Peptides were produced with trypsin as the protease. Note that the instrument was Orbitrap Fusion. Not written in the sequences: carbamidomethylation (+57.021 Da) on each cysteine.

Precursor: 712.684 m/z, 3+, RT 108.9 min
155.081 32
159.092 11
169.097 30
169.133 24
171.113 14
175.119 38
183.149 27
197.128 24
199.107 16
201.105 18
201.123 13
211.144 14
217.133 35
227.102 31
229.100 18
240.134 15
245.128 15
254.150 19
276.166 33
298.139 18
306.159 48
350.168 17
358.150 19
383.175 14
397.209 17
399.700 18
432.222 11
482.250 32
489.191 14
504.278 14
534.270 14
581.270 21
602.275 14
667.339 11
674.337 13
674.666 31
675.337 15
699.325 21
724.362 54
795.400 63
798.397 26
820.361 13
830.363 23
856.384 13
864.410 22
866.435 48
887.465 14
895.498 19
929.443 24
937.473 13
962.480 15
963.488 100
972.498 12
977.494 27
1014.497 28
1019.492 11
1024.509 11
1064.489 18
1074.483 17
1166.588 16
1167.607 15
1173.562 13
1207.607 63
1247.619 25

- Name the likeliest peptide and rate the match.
  VPMIGYHMPFPAAGYVETR
Match probability: 99%

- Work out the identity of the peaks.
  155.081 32 ?
159.092 11 ?
169.097 30 ?
169.133 24 a2
171.113 14 ?
175.119 38 y1
183.149 27 ?
197.128 24 b2
199.107 16 ?
201.105 18 ?
201.123 13 ?
211.144 14 ?
217.133 35 ?
227.102 31 ?
229.100 18 ?
240.134 15 int. PAA
245.128 15 ?
254.150 19 ?
276.166 33 y2
298.139 18 ?
306.159 48 ?
350.168 17 ?
358.150 19 int. GYH
383.175 14 ?
397.209 17 ?
399.700 18 b7++
432.222 11 ?
482.250 32 y9++
489.191 14 int. GYHM
504.278 14 y4
534.270 14 ?
581.270 21 ?
602.275 14 ?
667.339 11 y5
674.337 13 ?
674.666 31 ?
675.337 15 ?
699.325 21 int. PMIGYH
724.362 54 y6
795.400 63 y7
798.397 26 b7
820.361 13 ?
830.363 23 ?
856.384 13 ?
864.410 22 ?
866.435 48 y8
887.465 14 ?
895.498 19 ?
929.443 24 b8
937.473 13 ?
962.480 15 ?
963.488 100 y9
972.498 12 ?
977.494 27 ?
1014.497 28 ?
1019.492 11 ?
1024.509 11 ?
1064.489 18 ?
1074.483 17 ?
1166.588 16 ?
1167.607 15 ?
1173.562 13 b10
1207.607 63 y11
1247.619 25 ?